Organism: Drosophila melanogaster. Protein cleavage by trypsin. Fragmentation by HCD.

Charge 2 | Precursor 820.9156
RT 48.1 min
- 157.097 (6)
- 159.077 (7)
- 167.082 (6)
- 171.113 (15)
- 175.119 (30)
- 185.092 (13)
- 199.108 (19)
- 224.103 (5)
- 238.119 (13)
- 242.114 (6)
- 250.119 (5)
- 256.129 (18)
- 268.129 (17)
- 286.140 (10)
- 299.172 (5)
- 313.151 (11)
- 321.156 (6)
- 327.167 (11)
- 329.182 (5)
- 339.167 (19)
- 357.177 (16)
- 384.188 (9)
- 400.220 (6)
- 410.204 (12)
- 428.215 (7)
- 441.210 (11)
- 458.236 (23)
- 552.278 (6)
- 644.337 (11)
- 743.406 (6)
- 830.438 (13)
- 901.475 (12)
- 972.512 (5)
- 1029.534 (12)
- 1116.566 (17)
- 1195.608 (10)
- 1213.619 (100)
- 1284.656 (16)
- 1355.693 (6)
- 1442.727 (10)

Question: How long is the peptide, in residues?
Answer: Its length is 18 residues.

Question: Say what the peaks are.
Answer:
175.12  y(1)
458.24  y(4)
644.34  y(6)
743.41  y(7)
830.44  y(8)
901.48  y(9)
972.51  y(10)
1029.53  y(11)
1116.57  y(12)
1213.62  y(13)
1284.66  y(14)
1355.69  y(15)
1442.73  y(16)
199.11  b(2)
286.14  b(3)
357.18  b(4)
428.22  b(5)
441.21  y(4)-NH3
1195.61  y(13)-H2O
268.13  b(3)-H2O
339.17  b(4)-H2O
410.20  b(5)-H2O
171.11  a(2)
329.18  a(4)
400.22  a(5)
157.10  internal PS-CO
159.08  internal SA
167.08  internal PS-H2O
185.09  internal PS
224.10  internal PSG-H2O
238.12  internal PSA-H2O
242.11  internal PSG
256.13  internal PSA
313.15  internal APSG
327.17  internal PSAA
384.19  internal PSGAA

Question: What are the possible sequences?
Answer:
- TPSAAPSGAASVSVPADR	0.99

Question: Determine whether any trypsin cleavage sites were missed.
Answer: None present.

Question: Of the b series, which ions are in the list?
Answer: b2, b3, b4 and b5.

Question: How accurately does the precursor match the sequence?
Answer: The error is +0.1 ppm relative to the theoretical m/z of 820.9156.